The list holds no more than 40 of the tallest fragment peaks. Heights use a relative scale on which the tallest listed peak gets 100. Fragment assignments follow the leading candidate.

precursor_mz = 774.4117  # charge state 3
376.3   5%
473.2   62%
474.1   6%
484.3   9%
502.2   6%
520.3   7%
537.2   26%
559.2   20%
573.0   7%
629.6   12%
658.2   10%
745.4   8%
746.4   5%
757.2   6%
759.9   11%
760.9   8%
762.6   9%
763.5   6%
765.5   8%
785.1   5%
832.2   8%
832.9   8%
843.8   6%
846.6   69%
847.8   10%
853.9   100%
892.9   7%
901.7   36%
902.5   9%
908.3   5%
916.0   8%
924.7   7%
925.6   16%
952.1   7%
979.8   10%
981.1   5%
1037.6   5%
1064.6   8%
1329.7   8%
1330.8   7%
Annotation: 473.2 is y(2), 901.7 is y(15)++, 629.6 is y(10)++, 658.2 is y(4), 832.2 is b(16)++, 916.0 is b(18)-H2O++, 745.4 is y(5), 1064.6 is b(10), 573.0 is y(9)++, 520.3 is b(5), 952.1 is y(16)++, 474.1 is y(2) iso1, 502.2 is b(5)-H2O, 376.3 is y(1), 746.4 is y(5) iso1, 785.1 is b(8)-NH3
Sequence: ESTTTPGQYVLTGLQSGQPK[+229.1629]
Assignment confidence: high
Chemical formula: C98[13C]4H166N25[15N]O35 | Monoisotopic mass: 2320.2113 Da | Mass error: +0.8 ppm | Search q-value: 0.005 | Neutral mass: 2320.213 Da

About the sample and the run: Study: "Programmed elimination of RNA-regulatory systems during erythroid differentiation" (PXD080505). The study's record names Homo sapiens and Mus musculus. Proteins were proteolysed with trypsin. Fragmentation method: CID. Low-resolution MS/MS; allow 0.5 m/z on fragment masses.